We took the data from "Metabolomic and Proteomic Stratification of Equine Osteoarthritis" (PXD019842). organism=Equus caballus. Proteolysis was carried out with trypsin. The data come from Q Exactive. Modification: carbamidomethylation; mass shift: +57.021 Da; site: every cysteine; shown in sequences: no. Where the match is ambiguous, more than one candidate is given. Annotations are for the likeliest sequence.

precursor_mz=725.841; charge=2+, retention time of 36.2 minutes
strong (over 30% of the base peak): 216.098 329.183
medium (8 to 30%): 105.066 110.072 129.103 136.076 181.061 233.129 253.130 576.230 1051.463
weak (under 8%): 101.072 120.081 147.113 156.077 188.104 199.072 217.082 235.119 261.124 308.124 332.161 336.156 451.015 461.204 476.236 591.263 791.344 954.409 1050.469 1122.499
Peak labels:
101.072: immonium Q
129.103: y1-H2O
136.076: immonium Y
147.113: y1
188.104: a2
199.072: b2-NH3
216.098: b2
233.129: int. PY-CO
261.124: int. PY
329.183: b3
332.161: int. APY
461.204: int. PYAE
476.236: y4
576.230: int. PYAED
591.263: y5
791.344: y7
954.409: y8
1051.463: y9
1122.499: y10
Peptide: SQLAPYAEDAQ(+0.98)EK
Confidence in the match: probable
Modifications: deamidation on Q11
Theoretical neutral mass: 1449.6624 Da
Share of listed intensity explained: 73%
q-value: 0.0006
Protein: Apolipoprotein A-IV (APOA4, F6RZ27)
Organism: Equus caballus
Precursor neutral mass: 1449.667 Da
Order not fixed by the main ion series: S1-Q2, A7-E8, A10-E12